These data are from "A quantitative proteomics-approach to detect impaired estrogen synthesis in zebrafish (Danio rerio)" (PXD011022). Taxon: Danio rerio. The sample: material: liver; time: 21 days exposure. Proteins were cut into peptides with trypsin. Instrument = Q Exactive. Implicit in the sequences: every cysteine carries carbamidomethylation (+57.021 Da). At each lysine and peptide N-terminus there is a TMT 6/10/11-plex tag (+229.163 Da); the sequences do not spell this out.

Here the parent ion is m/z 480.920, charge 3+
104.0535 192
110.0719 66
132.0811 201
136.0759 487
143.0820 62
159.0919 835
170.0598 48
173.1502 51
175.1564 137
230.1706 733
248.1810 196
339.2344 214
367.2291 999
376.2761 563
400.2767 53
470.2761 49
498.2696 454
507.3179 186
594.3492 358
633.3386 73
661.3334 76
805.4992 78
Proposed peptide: HMYWSMK
Conf.: confident, 99%
Chemical formula: C61[13C]8H103N13[15N]2O14S2
Matched intensity: 86%
From protein: Fumarylacetoacetase isoform X1 (fah, A0AC58FY41)
Organism: Danio rerio
Precursor neutral mass: 1439.738 Da
Assigned peaks: {"376.2761": "y1", "507.3179": "y2", "594.3492": "y3", "367.2291": "b1", "498.2696": "b2", "661.3334": "b3", "339.2344": "a1", "470.2761": "a2", "633.3386": "a3", "104.0535": "imm(M)", "110.0719": "imm(H)", "136.0759": "imm(Y)", "159.0919": "imm(W)", "230.1706": "whole tag"}